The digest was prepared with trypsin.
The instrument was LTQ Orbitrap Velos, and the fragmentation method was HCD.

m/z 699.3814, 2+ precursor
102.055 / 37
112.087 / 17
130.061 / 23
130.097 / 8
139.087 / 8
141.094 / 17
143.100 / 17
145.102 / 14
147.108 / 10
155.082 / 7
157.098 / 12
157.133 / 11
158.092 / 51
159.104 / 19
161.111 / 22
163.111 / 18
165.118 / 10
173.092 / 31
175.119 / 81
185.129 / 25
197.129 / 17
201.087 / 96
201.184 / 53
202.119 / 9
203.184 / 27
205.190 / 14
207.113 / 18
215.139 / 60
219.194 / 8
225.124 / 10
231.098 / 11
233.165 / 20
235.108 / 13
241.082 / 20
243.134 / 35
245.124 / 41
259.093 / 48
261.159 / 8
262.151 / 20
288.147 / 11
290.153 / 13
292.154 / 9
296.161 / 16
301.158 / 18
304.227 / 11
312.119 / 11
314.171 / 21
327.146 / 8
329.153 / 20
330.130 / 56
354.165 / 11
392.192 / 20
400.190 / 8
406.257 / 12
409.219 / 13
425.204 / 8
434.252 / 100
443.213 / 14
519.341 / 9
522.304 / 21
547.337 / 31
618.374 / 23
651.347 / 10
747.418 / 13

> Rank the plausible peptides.
1. [+304.2054]-EIAEELFSR (prob. 99%)

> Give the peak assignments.
102.055 is imm E, 112.087 is imm R-NH3, 158.092 is y1-NH3, 175.119 is y1, 245.124 is y2-NH3, 262.151 is y2, 296.161 is internal IAE-H2O, 312.119 is internal AEE-H2O, 314.171 is internal IAE, 330.130 is internal AEE, 392.192 is y3-NH3, 406.257 is a1, 409.219 is y3, 434.252 is b1, 443.213 is internal IAEE, 519.341 is a2, 522.304 is y4, 547.337 is b2, 618.374 is b3, 651.347 is y5, 747.418 is b4

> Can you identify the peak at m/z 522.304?
mz=522.304; ion=y4; description=the last 4 residues (LFSR), charge 1+